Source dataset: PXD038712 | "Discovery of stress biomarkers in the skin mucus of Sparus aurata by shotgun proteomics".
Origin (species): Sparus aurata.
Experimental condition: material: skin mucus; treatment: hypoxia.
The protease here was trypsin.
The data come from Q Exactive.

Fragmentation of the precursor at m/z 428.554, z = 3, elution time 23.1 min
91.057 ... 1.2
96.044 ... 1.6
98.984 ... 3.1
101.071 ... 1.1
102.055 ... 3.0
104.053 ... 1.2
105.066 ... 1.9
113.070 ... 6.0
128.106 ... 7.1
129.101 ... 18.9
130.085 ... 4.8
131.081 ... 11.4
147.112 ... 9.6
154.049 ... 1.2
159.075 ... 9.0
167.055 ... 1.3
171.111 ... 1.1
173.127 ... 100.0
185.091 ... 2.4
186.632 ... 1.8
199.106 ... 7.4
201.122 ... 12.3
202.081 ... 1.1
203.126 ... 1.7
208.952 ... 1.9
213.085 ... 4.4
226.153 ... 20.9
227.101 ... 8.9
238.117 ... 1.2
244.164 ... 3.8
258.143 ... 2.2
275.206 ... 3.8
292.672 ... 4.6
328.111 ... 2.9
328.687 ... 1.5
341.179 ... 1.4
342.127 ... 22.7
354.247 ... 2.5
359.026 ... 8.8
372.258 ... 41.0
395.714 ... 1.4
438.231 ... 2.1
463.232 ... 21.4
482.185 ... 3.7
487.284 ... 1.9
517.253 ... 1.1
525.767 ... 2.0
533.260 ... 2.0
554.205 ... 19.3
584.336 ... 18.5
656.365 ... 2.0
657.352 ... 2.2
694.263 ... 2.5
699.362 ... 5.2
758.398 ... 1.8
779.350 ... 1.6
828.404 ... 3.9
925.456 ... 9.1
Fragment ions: imm(E) 102.055 | y1-H2O+ 129.101 | y1-NH3+ 130.085 | int(GT-CO) 131.081 | y1+ 147.112 | int(GT) 159.075 | int(IG) 171.111 | a2+ 173.127 | int(DP-CO) 185.091 | y3++ 186.632 | int(TP) 199.106 | b2+ 201.122 | int(DP) 213.085 | int(PK) 226.153 | int(PE) 227.101 | b3+ 258.143 | y2+ 275.206 | y5++ 292.672 | int(DPD) 328.111 | b4-H2O+ 341.179 | int(PED) 342.127 | y3-H2O+ 354.247 | y3+ 372.258 | b5-H2O+ 438.231 | y8++ 463.232 | y4+ 487.284 | y10-H2O++ 533.260 | int(PEDPD) 554.205 | y5+ 584.336 | y6+ 699.362 | b8-H2O+ 779.350 | y7+ 828.404 | y8+ 925.456
Sequence: SIGTPEDPDPKK
Posterior probability: 99%
Formula: C55H90N14O21
Theoretical neutral mass: 1282.6405 Da
Cleavages seen: 10 of 11
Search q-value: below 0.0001
Organism: Sparus aurata
Precursor neutral mass: 1282.640 Da